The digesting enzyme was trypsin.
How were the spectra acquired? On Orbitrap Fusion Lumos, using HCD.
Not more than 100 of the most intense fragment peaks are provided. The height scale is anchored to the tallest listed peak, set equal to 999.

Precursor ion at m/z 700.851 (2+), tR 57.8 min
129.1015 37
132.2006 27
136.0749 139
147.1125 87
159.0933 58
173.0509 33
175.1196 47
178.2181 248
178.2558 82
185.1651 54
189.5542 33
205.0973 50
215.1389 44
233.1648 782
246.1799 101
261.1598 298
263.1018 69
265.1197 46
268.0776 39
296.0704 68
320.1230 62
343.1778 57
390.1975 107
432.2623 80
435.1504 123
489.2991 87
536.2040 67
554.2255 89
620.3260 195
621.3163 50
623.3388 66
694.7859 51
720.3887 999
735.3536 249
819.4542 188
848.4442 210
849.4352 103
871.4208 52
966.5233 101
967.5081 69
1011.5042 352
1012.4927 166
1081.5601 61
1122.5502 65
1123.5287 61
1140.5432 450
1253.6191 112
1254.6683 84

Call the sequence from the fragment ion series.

With m/z 700.851 and charge 2+, the precursor has a neutral mass of 1399.687 Da.

y series (read from the C-terminus; start 19.018, water plus a proton):
y1 147.1125: +128.0947 = K
y2 246.1799: +99.0674 = V
y3 432.2623: +186.0824 = W
y5 620.3260: +188.0637 = possibly G + M, or S + T (order not shown)
y6 735.3536: +115.0276 = D
y7 848.4442: +113.0906 = L/I
y8 1011.5042: +163.0600 = Y
y9 1140.5432: +129.0390 = E
y10 1253.6191: +113.0759 = L/I
Difference between MH+ and the last y ion: 147.08 = F

With a proton (1.007) as the starting point, the b ladder from the N-terminus reads:
b2 261.1598: +260.1525 = possibly F + L/I (order not shown)
b3 390.1975: +129.0377 = E

That gives FLEYLD<188.0637>WVK; these steps do not settle the rest. L = Leu or Ile.

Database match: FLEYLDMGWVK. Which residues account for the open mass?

Gap 188.0637 -> MG (188.062)
Whole peptide: calculated 1399.685 Da, measured 1399.687.

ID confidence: 0.99
Peak labels: 233.1648: a2, 1140.5432: y9, 1011.5042: y8, 261.1598: b2, 735.3536: y6, 848.4442: y7, 620.3260: y5, 136.0749: immonium Y, 1253.6191: y10, 390.1975: b3, 246.1799: y2, 147.1125: y1, 432.2623: y3, 1122.5502: y9-H2O, 1123.5287: y9-NH3, 159.0933: immonium W, 343.1778: internal-GWV, 129.1015: y1-H2O